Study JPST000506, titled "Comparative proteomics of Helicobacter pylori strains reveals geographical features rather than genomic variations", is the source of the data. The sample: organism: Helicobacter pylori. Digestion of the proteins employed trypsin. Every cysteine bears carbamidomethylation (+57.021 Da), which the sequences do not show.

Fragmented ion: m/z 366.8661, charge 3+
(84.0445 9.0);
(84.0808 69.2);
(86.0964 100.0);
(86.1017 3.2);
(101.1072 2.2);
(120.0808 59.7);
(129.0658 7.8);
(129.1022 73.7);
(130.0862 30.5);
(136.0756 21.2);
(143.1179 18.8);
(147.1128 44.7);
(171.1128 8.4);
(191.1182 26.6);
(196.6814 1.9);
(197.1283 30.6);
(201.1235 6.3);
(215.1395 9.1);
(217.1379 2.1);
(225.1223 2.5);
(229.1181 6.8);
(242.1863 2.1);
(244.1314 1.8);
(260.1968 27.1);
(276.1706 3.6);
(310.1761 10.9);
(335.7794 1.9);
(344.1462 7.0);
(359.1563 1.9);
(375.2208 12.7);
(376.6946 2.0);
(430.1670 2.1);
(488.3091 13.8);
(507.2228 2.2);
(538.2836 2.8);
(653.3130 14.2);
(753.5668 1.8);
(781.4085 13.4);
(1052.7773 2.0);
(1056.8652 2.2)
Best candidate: VAFKDDLYK
Est. probability: 99%
Next best: none in contention
Mods: none | Chemical formula: C52H79N11O15 | Bond coverage: 6 of 8 | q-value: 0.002 | Protein match: Endolytic peptidoglycan transglycosylase RlpA (rlpA, O26091) | Neutral mass: 1097.576 Da
Assignments:
m/z 84.08: K-NH3 immonium
m/z 86.10: L/I immonium
m/z 101.11: K immonium
m/z 120.08: F immonium
m/z 129.10: y(1)-H2O
m/z 130.09: y(1)-NH3
m/z 136.08: Y immonium
m/z 143.12: a(2)
m/z 147.11: y(1)
m/z 171.11: b(2)
m/z 201.12: DL-CO internal
m/z 229.12: DL internal
m/z 244.13: KD internal
m/z 276.17: FK internal
m/z 310.18: y(2)
m/z 344.15: DDL internal
m/z 359.16: KDD internal
m/z 538.28: y(4)
m/z 653.31: y(5)
m/z 781.41: y(6)